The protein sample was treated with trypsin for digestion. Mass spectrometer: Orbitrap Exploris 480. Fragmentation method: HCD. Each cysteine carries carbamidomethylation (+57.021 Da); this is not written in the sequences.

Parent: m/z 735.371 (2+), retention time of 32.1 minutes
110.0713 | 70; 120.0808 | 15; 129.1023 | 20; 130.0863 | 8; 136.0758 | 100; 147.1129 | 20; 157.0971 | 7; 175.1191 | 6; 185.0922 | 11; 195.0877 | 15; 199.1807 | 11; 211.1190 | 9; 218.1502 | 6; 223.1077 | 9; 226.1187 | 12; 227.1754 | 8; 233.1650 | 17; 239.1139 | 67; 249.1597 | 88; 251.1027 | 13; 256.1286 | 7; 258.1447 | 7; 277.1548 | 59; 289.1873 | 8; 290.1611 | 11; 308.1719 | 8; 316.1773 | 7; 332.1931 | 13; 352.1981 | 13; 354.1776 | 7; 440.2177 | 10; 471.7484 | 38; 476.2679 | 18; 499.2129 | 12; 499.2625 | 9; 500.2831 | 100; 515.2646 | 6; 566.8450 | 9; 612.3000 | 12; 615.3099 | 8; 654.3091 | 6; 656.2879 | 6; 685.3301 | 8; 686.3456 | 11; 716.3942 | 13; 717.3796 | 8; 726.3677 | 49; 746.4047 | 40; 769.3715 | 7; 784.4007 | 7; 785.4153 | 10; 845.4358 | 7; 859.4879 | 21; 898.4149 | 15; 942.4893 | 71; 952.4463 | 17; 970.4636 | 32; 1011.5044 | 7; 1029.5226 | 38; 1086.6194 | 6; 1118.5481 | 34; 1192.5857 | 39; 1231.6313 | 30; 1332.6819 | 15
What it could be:
- HTIFGEVADPAGQK, probability 0.99
Elemental formula: C65H100N18O21; Backbone bonds with an ion: 10 of 13; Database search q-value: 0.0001; Protein match: Peptidyl-prolyl cis-trans isomerase (OHA16_24780, A0ABZ1U3Z0); Position in protein: 131-144; Observed mass: 1468.727 Da; Residues whose order the peaks leave open: G5-E6, P10-A11, G12-Q13
What each peak is:
* 110.0713 = imm H
* 120.0808 = imm F
* 129.1023 = y1-18
* 130.0863 = y1-17
* 147.1129 = y1
* 211.1190 = a2
* 226.1187 = internal-PAG
* 239.1139 = b2
* 258.1447 = y2-17
* 332.1931 = y3
* 352.1981 = b3
* 354.1776 = internal-PAGQ
* 499.2625 = b4
* 500.2831 = y5
* 615.3099 = y6
* 685.3301 = b6
* 686.3456 = y7
* 726.3677 = prec-18^2
* 784.4007 = b7
* 785.4153 = y8
* 952.4463 = b9-18
* 970.4636 = b9
* 1118.5481 = y11
* 1231.6313 = y12
* 1332.6819 = y13
Looks chimeric with: YLYSPEGQEIAAK, 2+, precursor 734.87. Ions: y2 218.1502, b2 277.1548, y3 289.1873, b3 440.2177, y7 716.3942, y8 845.4358, y9 942.4893, y10 1029.5226, y11 1192.5857